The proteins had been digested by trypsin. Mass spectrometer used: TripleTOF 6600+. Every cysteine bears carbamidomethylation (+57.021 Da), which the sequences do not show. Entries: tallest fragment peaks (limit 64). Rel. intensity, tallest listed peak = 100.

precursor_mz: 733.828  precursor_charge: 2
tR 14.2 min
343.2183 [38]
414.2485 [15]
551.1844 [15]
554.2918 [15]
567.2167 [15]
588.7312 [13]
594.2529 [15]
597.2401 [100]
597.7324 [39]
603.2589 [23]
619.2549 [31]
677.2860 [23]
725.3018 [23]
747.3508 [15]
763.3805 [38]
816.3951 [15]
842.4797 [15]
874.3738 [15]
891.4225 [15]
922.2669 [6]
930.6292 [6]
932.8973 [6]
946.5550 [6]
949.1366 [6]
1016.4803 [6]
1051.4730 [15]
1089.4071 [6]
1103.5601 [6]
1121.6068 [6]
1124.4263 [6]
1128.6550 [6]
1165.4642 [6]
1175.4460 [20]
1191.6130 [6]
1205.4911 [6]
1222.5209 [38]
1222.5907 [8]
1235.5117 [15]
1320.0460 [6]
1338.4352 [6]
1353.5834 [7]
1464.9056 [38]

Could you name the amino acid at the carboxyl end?
Arginine, written R.

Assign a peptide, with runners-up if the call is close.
{"IMGNCQSFDAPAR": "near certain"}

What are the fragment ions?
414.2485 -> y4 | 763.3805 -> y7 +SFD | 891.4225 -> y8 +Q | 1051.4730 -> y9 +C | 1222.5209 -> y11 +GN | 1353.5834 -> y12 +M | 677.2860 -> y12(2+) | 1205.4911 -> y11-NH3 | 603.2589 -> y11-NH3(2+) | 725.3018 -> precursor-NH3(2+)

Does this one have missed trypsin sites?
Count: 0.